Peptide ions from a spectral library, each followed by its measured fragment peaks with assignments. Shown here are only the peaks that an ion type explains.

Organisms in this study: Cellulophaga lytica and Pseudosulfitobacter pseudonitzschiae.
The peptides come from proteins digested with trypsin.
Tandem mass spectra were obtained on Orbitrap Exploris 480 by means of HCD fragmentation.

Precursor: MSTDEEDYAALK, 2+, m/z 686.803
104.053: 999 "M immonium"
129.102: 337 "y1-H2O"
130.086: 127 "y1-NH3"
147.113: 384 "y1"
171.077: 124 "ST-H2O internal"
189.087: 178 "ST internal"
191.085: 647 "a2"
201.069: 141 "b2-H2O"
217.082: 209 "TD internal"
219.080: 490 "b2"
260.197: 182 "y2"
302.116: 273 "b3-H2O"
331.234: 282 "y3"
402.272: 283 "y4"
565.335: 360 "y5"
568.758: 218 "y10-H2O++"
680.362: 455 "y6"
809.404: 708 "y7"
920.434: 127 "y8-H2O"
938.449: 692 "y8"
1053.474: 936 "y9"
1154.522: 914 "y10"
1223.543: 129 "y11-H2O"
1241.552: 847 "y11"
ID confidence: high, 99%

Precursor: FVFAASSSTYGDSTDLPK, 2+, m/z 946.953
120.081: 748 "F immonium"
129.102: 267 "y1-H2O"
136.076: 252 "Y immonium"
191.119: 159 "FA-CO internal"
219.114: 405 "FA internal"
219.150: 805 "a2"
244.166: 690 "y2"
247.144: 999 "b2"
290.151: 308 "FAA internal"
318.183: 217 "VFA internal"
357.250: 232 "y3"
389.220: 269 "VFAA internal"
394.212: 663 "b3"
465.252: 361 "b4"
508.294: 169 "a5"
536.294: 180 "b5"
660.358: 292 "y6"
775.384: 156 "y7"
832.408: 528 "y8"
995.469: 418 "y9"
1096.514: 360 "y10"
1183.549: 485 "y11"
1270.579: 454 "y12"
1357.615: 842 "y13"
1428.656: 526 "y14"
1499.692: 222 "y15"
1646.760: 121 "y16"
1647.773: 163 "y16 M+1"
ID confidence: high, 99%